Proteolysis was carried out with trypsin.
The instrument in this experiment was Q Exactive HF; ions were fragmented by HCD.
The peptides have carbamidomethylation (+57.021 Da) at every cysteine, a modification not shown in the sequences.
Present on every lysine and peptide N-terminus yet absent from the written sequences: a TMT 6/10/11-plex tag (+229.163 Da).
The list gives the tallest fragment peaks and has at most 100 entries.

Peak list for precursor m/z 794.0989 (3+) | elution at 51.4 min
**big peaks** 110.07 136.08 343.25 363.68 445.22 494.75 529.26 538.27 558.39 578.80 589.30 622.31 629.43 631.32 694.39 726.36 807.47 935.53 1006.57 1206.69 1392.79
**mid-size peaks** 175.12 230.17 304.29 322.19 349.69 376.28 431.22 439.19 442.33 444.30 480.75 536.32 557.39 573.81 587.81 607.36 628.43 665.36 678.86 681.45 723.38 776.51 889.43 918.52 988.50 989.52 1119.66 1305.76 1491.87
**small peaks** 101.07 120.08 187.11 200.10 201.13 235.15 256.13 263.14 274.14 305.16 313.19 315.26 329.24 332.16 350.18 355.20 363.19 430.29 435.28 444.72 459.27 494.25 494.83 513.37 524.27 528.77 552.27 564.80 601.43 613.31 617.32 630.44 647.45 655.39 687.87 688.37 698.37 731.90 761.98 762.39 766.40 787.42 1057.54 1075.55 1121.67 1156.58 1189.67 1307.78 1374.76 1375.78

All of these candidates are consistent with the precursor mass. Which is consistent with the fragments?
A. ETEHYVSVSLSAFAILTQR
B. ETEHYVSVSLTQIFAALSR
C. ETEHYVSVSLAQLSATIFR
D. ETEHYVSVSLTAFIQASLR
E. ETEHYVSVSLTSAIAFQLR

C.

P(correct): 0.99
Assignments: 101.07 is imm(Q), 110.07 is imm(H), 120.08 is imm(F), 136.08 is imm(Y), 175.12 is y1, 187.11 is internal VS, 200.10 is internal AQ, 201.13 is internal SL, 230.17 is intact tag, 235.15 is internal YV-CO, 256.13 is internal SVS-H2O, 263.14 is internal YV, 274.14 is internal SVS, 305.16 is y2-NH3, 313.19 is internal LAQ, 322.19 is y2, 363.68 is b4^2, 435.28 is y3, 445.22 is b5^2, 459.27 is y8-H2O^2, 494.75 is b6^2, 529.26 is b7-H2O^2, 536.32 is y4, 538.27 is b7^2, 578.80 is b8-H2O^2, 587.81 is b8^2, 589.30 is b3, 607.36 is y5, 622.31 is b9-H2O^2, 631.32 is b9^2, 678.86 is b10-H2O^2, 687.87 is b10^2, 688.37 is b10^2 iso1, 694.39 is y6, 698.37 is a4, 723.38 is b11^2, 726.36 is b4, 787.42 is b12^2, 807.47 is y7, 889.43 is b5, 935.53 is y8, 988.50 is b6, 1006.57 is y9, 1119.66 is y10, 1156.58 is b8-H2O, 1189.67 is y11-NH3, 1206.69 is y11, 1305.76 is y12, 1375.78 is y13-NH3, 1392.79 is y13, 1491.87 is y14